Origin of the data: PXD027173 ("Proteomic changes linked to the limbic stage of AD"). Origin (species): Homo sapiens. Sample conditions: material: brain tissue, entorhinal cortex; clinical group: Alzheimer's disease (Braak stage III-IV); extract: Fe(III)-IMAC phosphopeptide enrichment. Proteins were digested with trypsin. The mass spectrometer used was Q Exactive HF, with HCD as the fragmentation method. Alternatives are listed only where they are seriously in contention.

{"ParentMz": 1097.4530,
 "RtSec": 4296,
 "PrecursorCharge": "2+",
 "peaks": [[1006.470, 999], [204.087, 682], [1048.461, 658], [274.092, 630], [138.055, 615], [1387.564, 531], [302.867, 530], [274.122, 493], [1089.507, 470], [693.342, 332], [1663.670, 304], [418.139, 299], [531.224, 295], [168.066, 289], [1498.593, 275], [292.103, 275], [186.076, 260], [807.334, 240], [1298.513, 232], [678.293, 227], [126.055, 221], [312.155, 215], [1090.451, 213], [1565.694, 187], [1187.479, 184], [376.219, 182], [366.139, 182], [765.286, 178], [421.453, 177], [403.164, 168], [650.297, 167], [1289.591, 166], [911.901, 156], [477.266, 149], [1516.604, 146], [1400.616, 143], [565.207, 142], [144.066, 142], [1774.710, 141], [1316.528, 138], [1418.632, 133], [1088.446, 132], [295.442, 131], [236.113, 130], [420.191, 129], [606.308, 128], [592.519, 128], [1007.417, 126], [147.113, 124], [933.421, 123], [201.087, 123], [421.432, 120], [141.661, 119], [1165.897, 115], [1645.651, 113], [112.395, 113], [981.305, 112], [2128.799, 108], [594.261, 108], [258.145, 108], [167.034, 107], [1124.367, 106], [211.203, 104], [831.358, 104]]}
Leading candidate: IC[Carbamidomethyl]EQFEAET[Phospho]PTDSETTQK 0.98
Modified residues: carbamidomethylation on C2 and phosphorylation on T9; Elemental formula: C87H137N22O40PS; Precursor error: +4.3 ppm; Share of listed intensity explained: 57%; Cleavages seen: 13 of 17; From protein: Peroxisomal biogenesis factor 19 (PEX19, P40855); Precursor neutral mass: 2192.891 Da; Order not shown by the fragments: I1-C2, P10-D12, T16-Q17
Identified fragments: {"y1": 147.11, "int. EA": 201.09, "y2-NH3": 258.15, "b2": 274.12, "y3": 376.22, "b3": 403.16, "int. C[Carbamidomethyl]EQ": 418.14, "y4": 477.27, "b4": 531.22, "int. C[Carbamidomethyl]EQF": 565.21, "y5": 606.31, "a5": 650.30, "b5": 678.29, "y6": 693.34, "b6": 807.33, "y16-H3PO4²⁺": 911.90, "y9": 1006.47, "b8": 1007.42, "precursor-H3PO4²⁺": 1048.46, "precursor-H2O²⁺": 1088.45, "y10-H3PO4": 1089.51, "b9-H3PO4": 1090.45, "y10": 1187.48, "y12-H3PO4": 1289.59, "y11-H2O": 1298.51, "y11": 1316.53, "y12": 1387.56, "y13-H3PO4": 1418.63, "y13-H2O": 1498.59, "y13": 1516.60, "y14-H3PO4": 1565.69, "y14-H2O": 1645.65, "y14": 1663.67, "y15-NH3": 1774.71}